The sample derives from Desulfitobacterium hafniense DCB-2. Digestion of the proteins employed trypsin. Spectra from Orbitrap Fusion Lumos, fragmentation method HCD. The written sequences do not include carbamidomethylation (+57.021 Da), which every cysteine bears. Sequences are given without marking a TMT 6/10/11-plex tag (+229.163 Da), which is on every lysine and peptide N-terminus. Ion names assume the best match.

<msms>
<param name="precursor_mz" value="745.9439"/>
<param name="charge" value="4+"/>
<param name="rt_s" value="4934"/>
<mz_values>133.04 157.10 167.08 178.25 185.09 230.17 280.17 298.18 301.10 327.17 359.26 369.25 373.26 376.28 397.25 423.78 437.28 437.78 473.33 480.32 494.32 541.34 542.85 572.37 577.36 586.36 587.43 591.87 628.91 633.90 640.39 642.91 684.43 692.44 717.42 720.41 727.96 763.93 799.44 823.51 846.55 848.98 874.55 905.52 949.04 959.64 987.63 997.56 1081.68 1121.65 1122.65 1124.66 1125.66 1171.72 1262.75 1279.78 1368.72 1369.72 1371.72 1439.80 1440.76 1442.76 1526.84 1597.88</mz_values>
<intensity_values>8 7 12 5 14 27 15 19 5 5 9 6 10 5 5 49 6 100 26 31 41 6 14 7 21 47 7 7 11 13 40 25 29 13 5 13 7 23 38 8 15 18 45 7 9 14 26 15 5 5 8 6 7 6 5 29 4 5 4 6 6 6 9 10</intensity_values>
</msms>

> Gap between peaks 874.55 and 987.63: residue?
The gap amounts to 113.08; the matching residue is leucine or isoleucine (L/I) at residue mass 113.08.

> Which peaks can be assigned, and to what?
133.04 = imm. C(cam) | 157.10 = internal PS-CO | 167.08 = internal PS-H2O | 185.09 = internal PS | 230.17 = intact tag | 280.17 = internal IPS-H2O | 298.18 = internal IPS | 327.17 = internal PTGA | 373.26 = b3^2 | 376.28 = y1 | 397.25 = internal PSLV | 437.78 = b4^2 | 473.33 = y2 | 494.32 = b5^2 | 541.34 = y8^2 | 542.85 = b6^2 | 577.36 = b7-H2O^2 | 586.36 = b7^2 | 587.43 = b1 | 591.87 = y9^2 | 633.90 = b8-H2O^2 | 640.39 = y10^2 | 642.91 = b8^2 | 684.43 = y4 | 692.44 = b9^2 | 720.41 = y11^2 | 727.96 = b10^2 | 763.93 = y12^2 | 799.44 = y13^2 | 823.51 = y5-NH3 | 846.55 = a4 | 848.98 = y14^2 | 874.55 = b4 | 905.52 = y15^2 | 949.04 = y16^2 | 959.64 = a5 | 987.63 = b5 | 997.56 = y17^2 | 1081.68 = y8 | 1171.72 = b7 | 1262.75 = y10-NH3 | 1279.78 = y10 | 1439.80 = y11 | 1526.84 = y12 | 1597.88 = y13

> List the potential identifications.
KGTEIPSLVASCPTGAIRPNPK
Confidence: 0.99

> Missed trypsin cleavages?
The peptide has 1, after K1.